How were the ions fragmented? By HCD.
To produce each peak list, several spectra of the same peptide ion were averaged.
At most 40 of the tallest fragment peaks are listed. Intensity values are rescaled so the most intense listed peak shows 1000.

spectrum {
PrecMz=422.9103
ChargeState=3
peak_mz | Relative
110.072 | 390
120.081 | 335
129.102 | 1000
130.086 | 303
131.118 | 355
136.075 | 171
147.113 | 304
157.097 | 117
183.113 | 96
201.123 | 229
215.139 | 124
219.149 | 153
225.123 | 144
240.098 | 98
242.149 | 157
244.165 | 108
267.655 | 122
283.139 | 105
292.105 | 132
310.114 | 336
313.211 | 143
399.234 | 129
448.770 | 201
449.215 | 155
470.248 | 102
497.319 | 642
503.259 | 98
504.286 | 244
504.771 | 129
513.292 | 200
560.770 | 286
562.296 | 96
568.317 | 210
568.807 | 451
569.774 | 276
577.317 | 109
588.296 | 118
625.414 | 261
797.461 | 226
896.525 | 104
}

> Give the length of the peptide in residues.
11 residues in total.

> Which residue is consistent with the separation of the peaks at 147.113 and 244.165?
Measured gap 97.052 versus residue mass 97.053: a match to proline (P).

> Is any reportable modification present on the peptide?
Yes. Mods: deamidation on Q3.

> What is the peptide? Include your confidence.
LQQ[+0.9840]VGDKPRPK [99%]

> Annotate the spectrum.
129.102 y_1-H2O; 497.319 y_4; 568.807 y_10-NH3^2; 147.113 y_1; 130.086 y_1-NH3; 625.414 y_5; 504.286 y_9-H2O^2; 797.461 y_7; 568.317 y_10-H2O^2; 448.770 y_8^2; 513.292 y_9^2; 242.149 b_2; 225.123 b_2-NH3; 313.211 y_5^2; 504.771 y_9-NH3^2; 399.234 y_7^2; 157.097 internal-VG; 577.317 y_10^2; 244.165 y_2; 896.525 y_8

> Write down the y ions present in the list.
y1, y2, y4, y5, y7, y8, y9 and y10.

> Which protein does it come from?
Transcription termination/antitermination protein NusG (nusG, P0AFG0), residues 115 to 125.

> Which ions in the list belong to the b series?
b2.